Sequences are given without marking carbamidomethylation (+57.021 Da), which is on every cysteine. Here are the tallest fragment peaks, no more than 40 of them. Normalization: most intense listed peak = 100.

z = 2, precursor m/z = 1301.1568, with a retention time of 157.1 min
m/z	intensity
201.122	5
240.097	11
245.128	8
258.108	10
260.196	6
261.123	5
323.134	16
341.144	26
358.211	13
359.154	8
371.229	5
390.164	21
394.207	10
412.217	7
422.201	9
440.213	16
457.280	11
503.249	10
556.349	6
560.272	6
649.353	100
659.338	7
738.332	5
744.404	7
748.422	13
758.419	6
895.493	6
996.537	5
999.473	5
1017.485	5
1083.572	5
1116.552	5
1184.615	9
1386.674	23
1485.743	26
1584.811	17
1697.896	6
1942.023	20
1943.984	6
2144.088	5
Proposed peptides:
#1 EQTVSDPFLVVSN(+0.98)TSTFVPYEIK (98%)
Modified residues: deamidation on N13
Calculated mass: 2600.2898 Da
Precursor mass error: +3.6 ppm
Intensity explained: 84%
Backbone bonds with an ion: 15 of 22
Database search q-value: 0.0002
Protein: Neural cell adhesion molecule L1 (L1cam, Q6PGJ3)
Protein's organism: Mus musculus
Precursor neutral mass: 2600.299 Da
Order not fixed by the main ion series: E1-Q2, S5-D6, P7-F8, S12-N13, P19-E21, I22-K23
Fragment assignments: 260.20 = y2 | 649.35 = y5 | 748.42 = y6 | 895.49 = y7 | 996.54 = y8 | 1083.57 = y9 | 1184.62 = y10 | 1386.67 = y12 | 1485.74 = y13 | 1584.81 = y14 | 1697.90 = y15 | 1942.02 = y17 | 2144.09 = y19 | 258.11 = b2 | 359.15 = b3 | 1017.49 = b9 | 1116.55 = b10 | 371.23 = y3-H2O | 240.10 = b2-H2O | 341.14 = b3-H2O | 440.21 = b4-H2O | 999.47 = b9-H2O | 201.12 = internal-TV | 245.13 = internal-PF | 261.12 = internal-PY | 358.21 = internal-PFL | 390.16 = internal-PYE | 457.28 = internal-PFLV | 503.25 = internal-PYEI | 556.35 = internal-PFLVV

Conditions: The biological material was derived from Mus musculus. The sample: genotype: wild type. The digesting enzyme was trypsin. Instrument: Q Exactive Plus (fragmentation by HCD).